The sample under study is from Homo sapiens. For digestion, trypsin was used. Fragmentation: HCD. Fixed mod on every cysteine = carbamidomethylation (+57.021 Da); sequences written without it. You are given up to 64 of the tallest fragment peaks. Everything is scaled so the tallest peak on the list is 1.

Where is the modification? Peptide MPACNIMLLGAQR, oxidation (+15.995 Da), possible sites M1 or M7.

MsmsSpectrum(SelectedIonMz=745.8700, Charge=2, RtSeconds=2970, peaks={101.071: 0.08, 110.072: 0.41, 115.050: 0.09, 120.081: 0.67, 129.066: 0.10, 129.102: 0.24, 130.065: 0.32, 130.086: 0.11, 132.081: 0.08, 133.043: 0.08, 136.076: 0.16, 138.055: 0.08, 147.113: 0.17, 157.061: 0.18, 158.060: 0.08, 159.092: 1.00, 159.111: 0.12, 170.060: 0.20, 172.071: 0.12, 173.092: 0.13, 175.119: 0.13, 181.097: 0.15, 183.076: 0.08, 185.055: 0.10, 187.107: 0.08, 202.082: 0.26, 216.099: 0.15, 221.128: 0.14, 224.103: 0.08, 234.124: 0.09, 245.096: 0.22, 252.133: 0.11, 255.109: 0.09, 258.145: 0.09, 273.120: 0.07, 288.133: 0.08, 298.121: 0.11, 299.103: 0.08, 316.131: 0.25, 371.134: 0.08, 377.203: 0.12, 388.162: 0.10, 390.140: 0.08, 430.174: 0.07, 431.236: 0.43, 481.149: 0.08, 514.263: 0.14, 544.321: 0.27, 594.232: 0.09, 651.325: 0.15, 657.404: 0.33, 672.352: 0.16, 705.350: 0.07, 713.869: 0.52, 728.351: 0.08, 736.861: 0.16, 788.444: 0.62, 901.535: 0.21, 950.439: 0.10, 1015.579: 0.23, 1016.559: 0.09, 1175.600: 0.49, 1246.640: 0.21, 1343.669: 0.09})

Compatible with b3+ at 316.131, y7+ at 788.444 and y10+ at 1175.600: M1. Not compatible: M7. Result: site M1, M(+15.99)PACNIMLLGAQR.

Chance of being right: 99%
Fragment matches:
101.071  imm. Q
133.043  imm. C(cam)
175.119  y1+
181.097  b2-CH4SO+
245.096  b2+
252.133  b3-CH4SO+
298.121  b3-H2O+
316.131  b3+
431.236  y4+
544.321  y5+
657.404  y6+
672.352  y12++
713.869  parent-CH4SO++
736.861  parent-H2O++
788.444  y7+
901.535  y8+
1015.579  y9+
1175.600  y10+
1246.640  y11+